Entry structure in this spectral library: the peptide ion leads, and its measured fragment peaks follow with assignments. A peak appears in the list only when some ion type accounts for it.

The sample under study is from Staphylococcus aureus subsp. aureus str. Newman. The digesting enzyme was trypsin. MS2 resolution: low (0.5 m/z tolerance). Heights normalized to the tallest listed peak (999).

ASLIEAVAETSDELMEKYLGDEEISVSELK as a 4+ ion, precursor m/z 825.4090
385.26 71 b4
389.27 81 y3
476.30 337 y4
514.33 96 b5
575.36 304 y5
585.36 112 b6
659.99 128 y12++
662.41 999 y6
663.46 163 y6 isotope
684.42 189 b7
685.40 78 b7 isotope
755.51 100 b8
775.51 460 y7
776.53 156 y7 isotope
904.52 253 y8
909.36 233 b17++
935.72 293 y16++
991.14 230 b18++
1047.73 541 b19++ or y28+++
1056.95 75 y18++
1114.36 90 y19++
1133.77 134 b21++
1157.77 105 y20++
1198.22 146 b22++
1205.70 217 y11
1206.78 102 y11 isotope
1208.13 95 y21++
1262.92 650 b23++
1308.25 75 y23++
1353.64 68 b25-H2O++
Match probability: 99%

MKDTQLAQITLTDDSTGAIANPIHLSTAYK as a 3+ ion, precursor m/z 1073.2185
569.44 58 y5
682.45 83 y6
699.90 77 y13++
717.54 105 b6
728.59 83 y14++
788.53 220 b7
819.54 118 y7
880.01 71 y17++
899.58 72 b8-NH3
901.50 65 b17-H2O++
916.45 140 b8
917.56 76 b8 isotope
937.73 142 y18++
979.25 67 y19-H2O++
988.27 212 y19++
1011.67 109 y9-H2O or b9-H2O
1029.61 999 y9 or b9
1044.52 132 y20++
1095.18 305 y21++ or b21++
1130.71 120 b10
1143.69 437 y10
1144.69 140 y10 isotope
1152.07 348 y22++
1214.76 502 y11
1251.45 687 y24++
1307.97 320 y25++
1325.50 132 b25++
1327.94 170 y12
1328.86 130 y12 isotope
1371.64 83 y26++
1422.55 251 y27++
1454.88 131 b28++
1455.90 91 y14
Match probability: 99%